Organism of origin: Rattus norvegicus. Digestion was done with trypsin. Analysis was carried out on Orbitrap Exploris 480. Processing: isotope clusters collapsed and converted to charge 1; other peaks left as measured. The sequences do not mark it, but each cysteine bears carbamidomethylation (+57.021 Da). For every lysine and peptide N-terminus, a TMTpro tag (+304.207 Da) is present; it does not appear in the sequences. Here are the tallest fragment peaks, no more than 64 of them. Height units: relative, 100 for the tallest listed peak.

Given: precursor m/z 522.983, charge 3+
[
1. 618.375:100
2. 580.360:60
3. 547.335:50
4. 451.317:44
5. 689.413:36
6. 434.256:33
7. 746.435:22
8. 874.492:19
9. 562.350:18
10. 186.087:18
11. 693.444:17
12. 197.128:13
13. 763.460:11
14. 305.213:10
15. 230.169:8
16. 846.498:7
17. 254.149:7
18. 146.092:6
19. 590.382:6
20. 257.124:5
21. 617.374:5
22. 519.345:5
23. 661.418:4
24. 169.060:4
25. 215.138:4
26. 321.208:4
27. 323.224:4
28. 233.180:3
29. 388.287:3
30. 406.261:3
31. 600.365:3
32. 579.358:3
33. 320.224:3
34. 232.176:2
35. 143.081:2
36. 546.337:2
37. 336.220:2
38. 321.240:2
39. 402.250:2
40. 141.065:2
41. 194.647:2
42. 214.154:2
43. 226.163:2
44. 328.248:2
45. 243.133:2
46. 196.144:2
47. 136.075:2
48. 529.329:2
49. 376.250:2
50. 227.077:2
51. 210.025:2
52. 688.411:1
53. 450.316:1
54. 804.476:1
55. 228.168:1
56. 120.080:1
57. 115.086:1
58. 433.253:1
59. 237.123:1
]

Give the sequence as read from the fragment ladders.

A precursor at m/z 522.983 with charge 3+ means a neutral mass of 1565.927 Da.

The y ions, taken from the C-terminus, build up from water plus a proton (19.018):
y1 451.317: +432.299 = K(+304.21)
y2 580.360: +129.043 = E
y3 693.444: +113.084 = L/I
From the last y ion up to MH+: 873.49 = an unread stretch

b-ion series, N-terminus onward, starting at 1.007 (a proton):
b1 434.256: +433.249 = E with the terminal +304.21
b2 547.335: +113.079 = L/I
b3 618.375: +71.040 = A
b4 689.413: +71.038 = A
b5 746.435: +57.022 = G
b6 874.492: +128.057 = Q
Between the last b ion and the whole peptide (MH+ - H2O): 674.43 = an unread stretch

The spectrum matches ELAAGQIEK, whose calculated mass is 1565.927 Da. The masses do not tell L from I, so that choice is not read from the ladders.

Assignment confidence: 0.99
Peak annotations:
b3	618.375
y2	580.360
b2	547.335
y1	451.317
b4	689.413
b1	434.256
b5	746.435
b6	874.492
y2-18	562.350
internal GQ	186.087
y3	693.444
cleaved tag	305.213
a6	846.498
a3	590.382
internal AGQ	257.124
a2	519.345
a4	661.418
internal IE-28	215.138
a1	406.261
b3-18	600.365
internal AA	143.081
y4-18^2+	402.250
y1^2+	226.163
internal IE	243.133
b2-18	529.329
y4-17	804.476
internal AA-28	115.086